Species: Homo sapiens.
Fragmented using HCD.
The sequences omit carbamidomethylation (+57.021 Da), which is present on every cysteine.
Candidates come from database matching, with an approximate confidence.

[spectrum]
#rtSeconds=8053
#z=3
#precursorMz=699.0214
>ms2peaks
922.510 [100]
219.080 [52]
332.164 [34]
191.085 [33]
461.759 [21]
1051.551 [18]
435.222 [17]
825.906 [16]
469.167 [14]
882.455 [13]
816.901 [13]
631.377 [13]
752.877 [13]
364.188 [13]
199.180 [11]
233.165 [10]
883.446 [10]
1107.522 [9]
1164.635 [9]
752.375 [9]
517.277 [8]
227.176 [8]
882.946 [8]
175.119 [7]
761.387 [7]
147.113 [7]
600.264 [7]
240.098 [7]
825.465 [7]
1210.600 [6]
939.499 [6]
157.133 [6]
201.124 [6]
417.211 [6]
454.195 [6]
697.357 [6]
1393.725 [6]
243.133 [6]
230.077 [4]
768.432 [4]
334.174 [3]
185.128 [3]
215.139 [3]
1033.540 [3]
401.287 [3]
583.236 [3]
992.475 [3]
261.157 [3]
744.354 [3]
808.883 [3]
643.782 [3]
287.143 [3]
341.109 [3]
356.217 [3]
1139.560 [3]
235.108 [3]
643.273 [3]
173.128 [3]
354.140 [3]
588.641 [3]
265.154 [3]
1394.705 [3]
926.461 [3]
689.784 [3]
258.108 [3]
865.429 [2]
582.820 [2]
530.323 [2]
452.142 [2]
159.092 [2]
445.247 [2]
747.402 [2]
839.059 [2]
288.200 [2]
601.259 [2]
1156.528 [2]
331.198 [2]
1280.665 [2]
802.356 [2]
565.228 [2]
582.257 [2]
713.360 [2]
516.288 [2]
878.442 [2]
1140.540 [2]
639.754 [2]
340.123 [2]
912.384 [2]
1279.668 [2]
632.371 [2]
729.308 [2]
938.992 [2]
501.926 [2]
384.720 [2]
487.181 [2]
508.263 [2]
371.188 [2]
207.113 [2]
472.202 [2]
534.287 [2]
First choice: SMLLEQNDLEPGHTELLR
Match probability: 0.99
Alternative assignments: none
Chemical formula: C89H147N25O31S
Calculated mass: 2094.0416 Da
Precursor mass error: +0.4 ppm
Intensity explained: 65%
Protein match: FAS-associated death domain protein (FADD, Q13158)
Position in protein: 47-64
Protein's organism: Homo sapiens
Measured neutral mass: 2094.042 Da
What each peak is: 175.119 -> y1; 288.200 -> y2; 401.287 -> y3; 631.377 -> y5; 768.432 -> y6; 384.720 -> y6^2; 825.465 -> y7; 922.510 -> y8; 461.759 -> y8^2; 1051.551 -> y9; 1164.635 -> y10; 582.820 -> y10^2; 1279.668 -> y11; 697.357 -> y12^2; 761.387 -> y13^2; 825.906 -> y14^2; 882.455 -> y15^2; 938.992 -> y16^2; 219.080 -> b2; 332.164 -> b3; 445.247 -> b4; 1033.540 -> y9-H2O; 517.277 -> y9-H2O^2; 752.375 -> y13-H2O^2; 752.877 -> y13-NH3^2; 816.901 -> y14-H2O^2; 1156.528 -> b10-NH3; 191.085 -> a2; 199.180 -> internal-LL-CO; 215.139 -> internal-LE-CO; 227.176 -> internal-LL; 230.077 -> internal-ND; 240.098 -> internal-EQ-H2O; 243.133 -> internal-LE; 258.108 -> internal-EQ; 356.217 -> internal-LLE; 472.202 -> internal-NDLE; 487.181 -> internal-EQND; 1280.665 -> y11 13C